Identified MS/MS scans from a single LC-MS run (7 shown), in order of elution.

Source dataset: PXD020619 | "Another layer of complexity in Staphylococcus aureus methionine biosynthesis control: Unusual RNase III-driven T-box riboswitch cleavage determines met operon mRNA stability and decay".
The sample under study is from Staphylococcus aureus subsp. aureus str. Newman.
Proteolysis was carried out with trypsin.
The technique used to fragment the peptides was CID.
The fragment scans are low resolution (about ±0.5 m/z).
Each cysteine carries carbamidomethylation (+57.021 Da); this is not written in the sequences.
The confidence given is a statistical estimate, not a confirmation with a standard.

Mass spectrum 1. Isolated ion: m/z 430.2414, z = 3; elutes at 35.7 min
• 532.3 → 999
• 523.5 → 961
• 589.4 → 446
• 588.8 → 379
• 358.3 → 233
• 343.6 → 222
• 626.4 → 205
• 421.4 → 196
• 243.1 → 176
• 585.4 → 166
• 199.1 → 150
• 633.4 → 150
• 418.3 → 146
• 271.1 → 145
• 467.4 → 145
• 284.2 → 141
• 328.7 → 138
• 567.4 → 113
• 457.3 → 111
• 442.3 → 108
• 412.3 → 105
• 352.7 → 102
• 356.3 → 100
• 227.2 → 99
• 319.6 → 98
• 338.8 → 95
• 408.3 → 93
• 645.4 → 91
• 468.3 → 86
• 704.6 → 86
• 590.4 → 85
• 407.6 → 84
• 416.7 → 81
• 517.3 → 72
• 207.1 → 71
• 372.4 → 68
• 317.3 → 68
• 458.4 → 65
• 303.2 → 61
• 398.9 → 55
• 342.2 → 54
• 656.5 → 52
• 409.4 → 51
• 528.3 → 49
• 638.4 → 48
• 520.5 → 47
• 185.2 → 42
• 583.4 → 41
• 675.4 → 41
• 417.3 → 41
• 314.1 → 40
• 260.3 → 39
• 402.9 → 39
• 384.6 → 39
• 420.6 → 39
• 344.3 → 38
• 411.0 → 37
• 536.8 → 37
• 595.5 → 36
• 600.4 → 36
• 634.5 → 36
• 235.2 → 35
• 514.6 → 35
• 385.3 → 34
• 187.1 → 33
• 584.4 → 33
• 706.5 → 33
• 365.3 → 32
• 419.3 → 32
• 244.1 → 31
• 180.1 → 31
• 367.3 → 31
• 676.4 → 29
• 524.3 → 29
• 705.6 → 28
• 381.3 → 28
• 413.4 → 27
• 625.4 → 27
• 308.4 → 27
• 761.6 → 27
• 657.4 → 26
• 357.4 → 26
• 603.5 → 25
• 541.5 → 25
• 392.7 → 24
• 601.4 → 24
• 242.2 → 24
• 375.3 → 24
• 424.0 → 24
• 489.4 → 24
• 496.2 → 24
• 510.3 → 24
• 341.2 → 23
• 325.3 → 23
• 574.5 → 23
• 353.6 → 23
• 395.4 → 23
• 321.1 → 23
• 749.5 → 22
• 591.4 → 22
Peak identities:
356.3 y4+
457.3 y5+ +T
528.3 y6+ +A
328.7 y8++ +AG
199.1 b2+ +TP
633.4 b6+
704.6 b7+ +A
352.7 b7++
416.7 b9++ +GA
467.4 b10++ +T
585.4 y7+ or y13-H2O++
357.4 y4+ isotope
634.5 b6+ isotope
705.6 b7+ isotope
Sequences that fit: {"TPHALIAGATGSGK[Label:13C(6)15N(2)]": 0.99}
Modifications: a heavy SILAC label on K14
Molecular formula: C49[13C]6H93N15[15N]2O18
Precursor error: -0.2 ppm
Explained intensity: 15%
Backbone bonds with an ion: 6 of 13
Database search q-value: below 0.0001

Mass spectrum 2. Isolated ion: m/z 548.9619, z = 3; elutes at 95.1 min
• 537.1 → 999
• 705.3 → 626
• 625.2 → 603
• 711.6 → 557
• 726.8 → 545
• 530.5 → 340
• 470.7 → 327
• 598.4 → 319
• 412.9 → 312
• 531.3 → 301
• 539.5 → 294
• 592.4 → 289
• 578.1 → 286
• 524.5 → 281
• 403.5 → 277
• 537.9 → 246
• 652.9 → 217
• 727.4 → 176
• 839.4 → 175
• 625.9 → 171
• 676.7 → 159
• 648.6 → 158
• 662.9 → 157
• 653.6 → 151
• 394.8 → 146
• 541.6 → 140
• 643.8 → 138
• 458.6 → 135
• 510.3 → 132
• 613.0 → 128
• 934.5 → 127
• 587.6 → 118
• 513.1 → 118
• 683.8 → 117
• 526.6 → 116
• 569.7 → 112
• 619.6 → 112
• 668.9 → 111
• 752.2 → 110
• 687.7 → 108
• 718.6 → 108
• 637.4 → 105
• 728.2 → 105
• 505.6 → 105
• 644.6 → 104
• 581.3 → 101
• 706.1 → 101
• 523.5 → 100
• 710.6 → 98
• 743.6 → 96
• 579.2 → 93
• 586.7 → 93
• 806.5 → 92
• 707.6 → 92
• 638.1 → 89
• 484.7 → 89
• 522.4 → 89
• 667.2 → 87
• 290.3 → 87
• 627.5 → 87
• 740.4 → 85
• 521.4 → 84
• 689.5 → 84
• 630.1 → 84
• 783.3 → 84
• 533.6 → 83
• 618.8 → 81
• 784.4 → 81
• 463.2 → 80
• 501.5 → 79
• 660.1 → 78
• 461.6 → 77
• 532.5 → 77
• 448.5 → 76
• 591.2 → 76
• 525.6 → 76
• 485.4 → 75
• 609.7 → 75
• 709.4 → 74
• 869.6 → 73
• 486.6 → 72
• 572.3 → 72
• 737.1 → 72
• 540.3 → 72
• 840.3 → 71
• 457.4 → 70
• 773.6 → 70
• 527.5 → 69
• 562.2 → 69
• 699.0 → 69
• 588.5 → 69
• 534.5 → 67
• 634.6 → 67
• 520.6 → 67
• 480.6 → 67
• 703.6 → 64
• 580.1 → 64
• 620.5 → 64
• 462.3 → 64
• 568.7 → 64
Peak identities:
598.4 y5+
711.6 y6+ +L
839.4 y7+ +Q
470.7 y8++ +T
592.4 b4+
705.3 b5+ +I
806.5 b6+ +T
934.5 b7+ +Q
524.5 b8++ +L
689.5 b11++ +NDT
581.3 b9++ or y5-NH3+
706.1 b5+ isotope
840.3 y7+ isotope
Sequences that fit: {"R[Label:13C(6)15N(4)]DYFITQLNDTLK[Label:13C(6)15N(2)]": 0.99}
Modifications: a heavy SILAC label on R1 and a heavy SILAC label on K13
Molecular formula: C61[13C]12H115N13[15N]6O23
Precursor error: +0.0 ppm
Explained intensity: 21%
Backbone bonds with an ion: 6 of 12
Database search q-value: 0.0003

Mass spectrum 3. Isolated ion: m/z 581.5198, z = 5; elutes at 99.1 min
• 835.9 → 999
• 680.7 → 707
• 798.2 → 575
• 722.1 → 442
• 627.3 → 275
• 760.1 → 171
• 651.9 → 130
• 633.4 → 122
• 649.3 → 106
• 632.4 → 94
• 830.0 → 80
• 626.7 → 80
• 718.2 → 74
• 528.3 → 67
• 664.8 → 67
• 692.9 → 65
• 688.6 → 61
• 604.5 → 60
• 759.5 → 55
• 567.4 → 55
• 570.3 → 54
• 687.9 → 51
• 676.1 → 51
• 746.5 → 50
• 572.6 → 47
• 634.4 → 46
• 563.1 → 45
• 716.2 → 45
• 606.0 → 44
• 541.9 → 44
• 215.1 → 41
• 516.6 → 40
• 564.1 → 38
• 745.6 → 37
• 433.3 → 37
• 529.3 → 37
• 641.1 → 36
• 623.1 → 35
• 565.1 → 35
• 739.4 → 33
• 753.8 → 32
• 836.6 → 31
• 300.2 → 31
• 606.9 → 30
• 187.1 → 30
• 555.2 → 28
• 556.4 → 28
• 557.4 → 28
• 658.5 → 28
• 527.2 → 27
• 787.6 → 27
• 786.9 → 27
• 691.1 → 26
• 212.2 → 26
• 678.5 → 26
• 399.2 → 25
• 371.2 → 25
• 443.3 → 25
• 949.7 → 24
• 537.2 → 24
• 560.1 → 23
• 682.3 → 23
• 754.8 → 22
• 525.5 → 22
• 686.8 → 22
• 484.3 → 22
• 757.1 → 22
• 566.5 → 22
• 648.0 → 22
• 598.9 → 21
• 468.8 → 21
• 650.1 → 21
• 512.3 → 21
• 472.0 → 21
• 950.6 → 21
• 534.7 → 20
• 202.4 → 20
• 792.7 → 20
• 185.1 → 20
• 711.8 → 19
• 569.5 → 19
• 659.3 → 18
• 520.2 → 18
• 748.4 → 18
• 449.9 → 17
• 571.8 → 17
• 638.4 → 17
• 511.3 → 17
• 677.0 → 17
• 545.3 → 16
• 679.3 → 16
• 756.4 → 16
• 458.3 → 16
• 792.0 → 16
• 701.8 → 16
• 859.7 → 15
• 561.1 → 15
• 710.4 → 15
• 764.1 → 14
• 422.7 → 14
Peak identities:
680.7 y5+
649.3 y11++
722.1 y20+++
760.1 y21+++ +I
798.2 y22+++ +D
300.2 b3+ +AID
399.2 b4+ +V
512.3 b5+ +L
627.3 b6+ +D
830.0 y23-H2O+++
651.9 b13-H2O++
835.9 y15++ or y23+++
Sequences that fit: {"AIDVLDITAAHLSAQSPAVDK[Label:13C(6)15N(2)]VETEK[Label:13C(6)15N(2)]R[Label:13C(6)15N(4)]": 0.99}
Modifications: a heavy SILAC label on K21, a heavy SILAC label on K26 and a heavy SILAC label on R27
Molecular formula: C106[13C]18H209N27[15N]8O43
Precursor error: +0.6 ppm
Explained intensity: 55%
Backbone bonds with an ion: 7 of 26
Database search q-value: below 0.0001

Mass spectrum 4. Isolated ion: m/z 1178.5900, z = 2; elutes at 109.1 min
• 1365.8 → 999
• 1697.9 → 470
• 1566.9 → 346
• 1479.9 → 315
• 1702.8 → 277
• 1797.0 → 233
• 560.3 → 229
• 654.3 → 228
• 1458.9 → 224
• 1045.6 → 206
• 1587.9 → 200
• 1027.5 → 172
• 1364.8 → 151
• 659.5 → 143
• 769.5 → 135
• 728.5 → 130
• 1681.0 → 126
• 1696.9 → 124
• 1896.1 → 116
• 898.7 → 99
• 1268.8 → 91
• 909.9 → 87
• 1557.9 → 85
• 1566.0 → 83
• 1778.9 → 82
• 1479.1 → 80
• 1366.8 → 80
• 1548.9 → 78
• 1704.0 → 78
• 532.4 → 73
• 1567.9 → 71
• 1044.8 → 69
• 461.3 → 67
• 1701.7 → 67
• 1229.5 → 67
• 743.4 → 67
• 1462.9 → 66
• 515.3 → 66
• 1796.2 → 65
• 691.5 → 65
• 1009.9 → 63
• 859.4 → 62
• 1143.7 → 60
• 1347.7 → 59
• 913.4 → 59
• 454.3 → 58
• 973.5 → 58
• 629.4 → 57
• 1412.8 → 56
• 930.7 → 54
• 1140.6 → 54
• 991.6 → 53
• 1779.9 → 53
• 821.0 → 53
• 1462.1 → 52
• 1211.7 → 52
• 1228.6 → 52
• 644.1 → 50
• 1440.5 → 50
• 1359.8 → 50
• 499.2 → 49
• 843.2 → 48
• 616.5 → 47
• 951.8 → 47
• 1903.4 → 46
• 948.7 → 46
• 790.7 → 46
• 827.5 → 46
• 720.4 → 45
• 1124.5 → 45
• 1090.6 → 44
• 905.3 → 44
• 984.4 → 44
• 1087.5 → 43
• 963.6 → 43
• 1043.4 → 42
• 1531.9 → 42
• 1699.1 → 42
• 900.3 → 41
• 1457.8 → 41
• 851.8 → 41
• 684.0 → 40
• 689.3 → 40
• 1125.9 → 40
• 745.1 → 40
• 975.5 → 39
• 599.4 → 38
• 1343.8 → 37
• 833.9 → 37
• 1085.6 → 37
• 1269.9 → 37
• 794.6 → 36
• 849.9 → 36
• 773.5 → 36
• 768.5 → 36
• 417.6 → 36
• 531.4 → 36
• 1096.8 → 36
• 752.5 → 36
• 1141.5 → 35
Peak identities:
454.3 y4+
654.3 y6+ +AE
769.5 y7+ +D
898.7 y8+ +E
1045.6 y9+ +F
1268.8 y11+ +SK[Label:13C(6)15N(2)]
1365.8 y12+ +P
1479.9 y13+ +N
1566.9 y14+ +S
1697.9 y15+ +M
1797.0 y16+ +V
1896.1 y17+ +V
461.3 b4+
560.3 b5+ +V
659.5 b6+ +V
790.7 b7+ +M
991.6 b9+ +SN
1458.9 b13+
1587.9 b14+ +E
1702.8 b15+ +D
752.5 y7-NH3+
1027.5 y9-H2O+
1347.7 y12-H2O+
1462.9 y13-NH3+
1548.9 y14-H2O+
1681.0 y15-NH3+
1778.9 y16-H2O+
973.5 b9-H2O+
532.4 a5+
963.6 a9+
1269.9 y11+ isotope
1366.8 y12+ isotope
1567.9 y14+ isotope
1699.1 y15+ isotope
1704.0 b15+ isotope
Sequences that fit: {"FAELVVMSNPSK[Label:13C(6)15N(2)]FEDAEDIAK[Label:13C(6)15N(2)]": 0.99}
Modifications: a heavy SILAC label on K12 and a heavy SILAC label on K21
Molecular formula: C92[13C]12H162N20[15N]4O35S
Precursor error: +0.7 ppm
Explained intensity: 62%
Backbone bonds with an ion: 12 of 20
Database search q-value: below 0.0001

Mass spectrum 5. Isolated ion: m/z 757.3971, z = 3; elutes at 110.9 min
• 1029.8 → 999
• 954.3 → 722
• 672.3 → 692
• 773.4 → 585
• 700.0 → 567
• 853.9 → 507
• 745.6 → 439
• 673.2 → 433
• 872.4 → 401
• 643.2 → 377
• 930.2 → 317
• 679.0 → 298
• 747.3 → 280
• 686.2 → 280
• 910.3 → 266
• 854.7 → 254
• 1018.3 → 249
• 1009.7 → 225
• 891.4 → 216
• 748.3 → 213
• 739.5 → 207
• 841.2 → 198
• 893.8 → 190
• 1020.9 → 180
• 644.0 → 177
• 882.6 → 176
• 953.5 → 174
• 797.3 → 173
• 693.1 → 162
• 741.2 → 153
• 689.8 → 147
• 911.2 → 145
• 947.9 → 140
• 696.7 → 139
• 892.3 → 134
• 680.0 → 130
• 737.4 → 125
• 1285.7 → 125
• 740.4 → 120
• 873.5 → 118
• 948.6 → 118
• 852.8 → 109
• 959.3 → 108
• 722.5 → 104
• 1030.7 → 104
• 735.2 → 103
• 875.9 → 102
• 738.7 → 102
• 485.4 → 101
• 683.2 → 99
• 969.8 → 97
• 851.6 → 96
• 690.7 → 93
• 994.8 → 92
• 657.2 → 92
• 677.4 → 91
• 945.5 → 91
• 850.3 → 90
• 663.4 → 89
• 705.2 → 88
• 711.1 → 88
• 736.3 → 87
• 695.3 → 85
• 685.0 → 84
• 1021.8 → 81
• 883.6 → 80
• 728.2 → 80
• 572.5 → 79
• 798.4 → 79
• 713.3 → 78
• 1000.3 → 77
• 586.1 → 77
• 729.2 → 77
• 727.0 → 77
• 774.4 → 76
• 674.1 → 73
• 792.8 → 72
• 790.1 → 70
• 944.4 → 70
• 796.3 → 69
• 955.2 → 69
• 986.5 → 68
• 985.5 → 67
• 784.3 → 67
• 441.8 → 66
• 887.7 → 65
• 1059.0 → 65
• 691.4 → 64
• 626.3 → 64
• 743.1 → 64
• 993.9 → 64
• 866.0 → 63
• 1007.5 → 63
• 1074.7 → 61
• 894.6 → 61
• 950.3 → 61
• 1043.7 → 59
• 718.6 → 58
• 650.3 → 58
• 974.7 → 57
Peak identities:
485.4 y5+
686.2 y7+ +NS
773.4 y8+ +S
872.4 y9+ +V
985.5 y10+ +L
891.4 y17++
947.9 y18++ +I
1029.8 y19++ +Y
1285.7 b11+
643.2 b11++
700.0 b12++ +L
850.3 b15++ +VSN
893.8 b16++ +S
959.3 b17++ +M
994.8 b18++ +A
841.2 y16++ or b15-H2O++
774.4 y8+ isotope
873.5 y9+ isotope
Sequences that fit: {"VLYITAHPFNELVSNSMAAGK[Label:13C(6)15N(2)]": 0.99}
Modifications: a heavy SILAC label on K21
Molecular formula: C96[13C]6H160N24[15N]2O30S
Precursor error: +1.7 ppm
Explained intensity: 29%
Backbone bonds with an ion: 11 of 20
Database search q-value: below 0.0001

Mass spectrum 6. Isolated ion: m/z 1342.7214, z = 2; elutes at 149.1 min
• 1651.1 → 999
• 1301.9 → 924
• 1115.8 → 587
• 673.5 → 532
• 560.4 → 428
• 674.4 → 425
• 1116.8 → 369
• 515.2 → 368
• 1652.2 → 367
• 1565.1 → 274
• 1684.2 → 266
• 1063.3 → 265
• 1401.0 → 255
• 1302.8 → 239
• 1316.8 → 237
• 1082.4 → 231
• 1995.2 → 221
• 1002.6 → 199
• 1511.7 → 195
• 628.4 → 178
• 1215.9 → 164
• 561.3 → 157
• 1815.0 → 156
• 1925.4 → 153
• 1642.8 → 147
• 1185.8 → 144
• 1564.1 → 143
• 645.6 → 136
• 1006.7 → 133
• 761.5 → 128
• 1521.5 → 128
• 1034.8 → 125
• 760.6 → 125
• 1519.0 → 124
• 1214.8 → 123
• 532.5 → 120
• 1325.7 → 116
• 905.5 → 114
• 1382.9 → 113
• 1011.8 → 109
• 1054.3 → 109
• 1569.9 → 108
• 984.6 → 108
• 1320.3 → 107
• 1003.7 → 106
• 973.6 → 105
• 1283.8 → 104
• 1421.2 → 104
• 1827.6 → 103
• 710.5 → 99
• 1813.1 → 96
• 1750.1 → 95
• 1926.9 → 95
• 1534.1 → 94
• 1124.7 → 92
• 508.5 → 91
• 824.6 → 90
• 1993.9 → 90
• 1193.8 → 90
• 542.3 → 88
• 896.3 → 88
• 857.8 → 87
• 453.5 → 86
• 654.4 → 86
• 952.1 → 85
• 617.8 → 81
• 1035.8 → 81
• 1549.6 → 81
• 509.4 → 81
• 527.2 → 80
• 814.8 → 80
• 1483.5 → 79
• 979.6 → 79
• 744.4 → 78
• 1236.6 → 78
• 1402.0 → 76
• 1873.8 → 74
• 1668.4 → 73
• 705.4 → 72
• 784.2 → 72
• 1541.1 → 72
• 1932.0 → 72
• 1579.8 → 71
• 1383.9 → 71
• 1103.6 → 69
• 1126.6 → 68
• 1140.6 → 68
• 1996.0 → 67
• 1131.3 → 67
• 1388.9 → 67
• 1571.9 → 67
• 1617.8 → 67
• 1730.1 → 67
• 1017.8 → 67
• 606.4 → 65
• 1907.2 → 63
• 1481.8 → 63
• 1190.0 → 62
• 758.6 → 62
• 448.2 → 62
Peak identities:
760.6 y7+
1002.6 y9+ +EL
1115.8 y10+ +I
1214.8 y11+ +V
1301.9 y12+ +S
1401.0 y13+ +V
1564.1 y14+ +Y
1651.1 y15+ +S
1063.3 y19++
560.4 b5+
1034.8 b9+
1569.9 b14+
984.6 y9-H2O+
1283.8 y12-H2O+
1382.9 y13-H2O+
1995.2 y18-NH3+
1103.6 b10-H2O+
1907.2 b17-H2O+
532.5 a5+
673.5 y6+ or b6+
1006.7 a9+ or y18++
561.3 b5+ isotope
1003.7 y9+ isotope
1035.8 b9+ isotope
1116.8 y10+ isotope
1302.8 y12+ isotope
1402.0 y13+ isotope
1652.2 y15+ isotope
1996.0 y18-NH3+ isotope
Sequences that fit: {"IADFLIPTYSYVSVIELSNYLAGK[Label:13C(6)15N(2)]": 0.90}
Modifications: a heavy SILAC label on K24
Molecular formula: C121[13C]6H194N24[15N]2O37
Precursor error: +1.6 ppm
Explained intensity: 48%
Backbone bonds with an ion: 9 of 23
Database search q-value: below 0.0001

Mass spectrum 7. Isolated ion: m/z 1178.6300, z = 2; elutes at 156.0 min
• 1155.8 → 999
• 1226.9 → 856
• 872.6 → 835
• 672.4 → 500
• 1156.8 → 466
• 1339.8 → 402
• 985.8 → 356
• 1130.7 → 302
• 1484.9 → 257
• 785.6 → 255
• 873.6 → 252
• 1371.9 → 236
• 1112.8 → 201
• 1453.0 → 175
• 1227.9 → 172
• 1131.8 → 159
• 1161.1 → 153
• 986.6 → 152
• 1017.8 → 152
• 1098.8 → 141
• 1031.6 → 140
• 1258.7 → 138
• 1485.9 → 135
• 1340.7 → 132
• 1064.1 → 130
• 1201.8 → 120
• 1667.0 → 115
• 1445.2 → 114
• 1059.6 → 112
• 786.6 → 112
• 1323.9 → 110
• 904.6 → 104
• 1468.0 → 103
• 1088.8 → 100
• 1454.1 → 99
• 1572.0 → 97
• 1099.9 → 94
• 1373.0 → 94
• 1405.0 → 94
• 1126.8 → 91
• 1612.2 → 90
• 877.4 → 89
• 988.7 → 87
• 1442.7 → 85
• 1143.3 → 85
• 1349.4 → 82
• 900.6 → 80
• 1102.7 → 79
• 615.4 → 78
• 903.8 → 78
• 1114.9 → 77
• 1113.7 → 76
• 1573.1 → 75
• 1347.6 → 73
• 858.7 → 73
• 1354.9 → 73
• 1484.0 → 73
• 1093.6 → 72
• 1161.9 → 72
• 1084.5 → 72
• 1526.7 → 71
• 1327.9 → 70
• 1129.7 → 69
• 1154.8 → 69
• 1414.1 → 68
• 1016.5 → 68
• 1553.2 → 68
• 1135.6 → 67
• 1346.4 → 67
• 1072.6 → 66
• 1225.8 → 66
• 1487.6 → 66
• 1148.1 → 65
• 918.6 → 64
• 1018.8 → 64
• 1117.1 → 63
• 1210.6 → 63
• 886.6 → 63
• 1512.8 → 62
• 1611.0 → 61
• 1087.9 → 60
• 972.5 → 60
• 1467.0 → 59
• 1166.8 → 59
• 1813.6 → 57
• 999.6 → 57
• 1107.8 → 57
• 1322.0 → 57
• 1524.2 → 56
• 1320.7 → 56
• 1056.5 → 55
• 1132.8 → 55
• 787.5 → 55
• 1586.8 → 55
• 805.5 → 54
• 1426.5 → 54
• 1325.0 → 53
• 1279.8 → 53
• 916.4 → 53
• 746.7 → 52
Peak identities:
615.4 y5+
672.4 y6+ +G
785.6 y7+ +I
872.6 y8+ +S
985.8 y9+ +I
1098.8 y10+ +L
1155.8 y11+ +G
1226.9 y12+ +A
1339.8 y13+ +I
1453.0 y14+ +L
1524.2 y15+ +A
1611.0 y16+ +S
904.6 b9+
1017.8 b10+ +L
1130.7 b11+ +I
1201.8 b12+ +A
1258.7 b13+ +G
1371.9 b14+ +L
1484.9 b15+ +I
1572.0 b16+ +S
886.6 b9-H2O+
999.6 b10-H2O+
1112.8 b11-H2O+
1467.0 b15-H2O+
1667.0 b17-H2O+
805.5 a8+
1102.7 a11+
786.6 y7+ isotope
873.6 y8+ isotope
986.6 y9+ isotope
1018.8 b10+ isotope
1099.9 y10+ isotope
1113.7 b11-H2O+ isotope
1131.8 b11+ isotope
1156.8 y11+ isotope
1227.9 y12+ isotope
1340.7 y13+ isotope
1373.0 b14+ isotope
1454.1 y14+ isotope
1485.9 b15+ isotope
1573.1 b16+ isotope
Sequences that fit: {"VSGEMLESALIAGLISIGAEVMR[Label:13C(6)15N(4)]": 0.99}
Modifications: a heavy SILAC label on R23
Molecular formula: C95[13C]6H176N22[15N]4O33S2
Precursor error: +1.6 ppm
Explained intensity: 67%
Backbone bonds with an ion: 12 of 22
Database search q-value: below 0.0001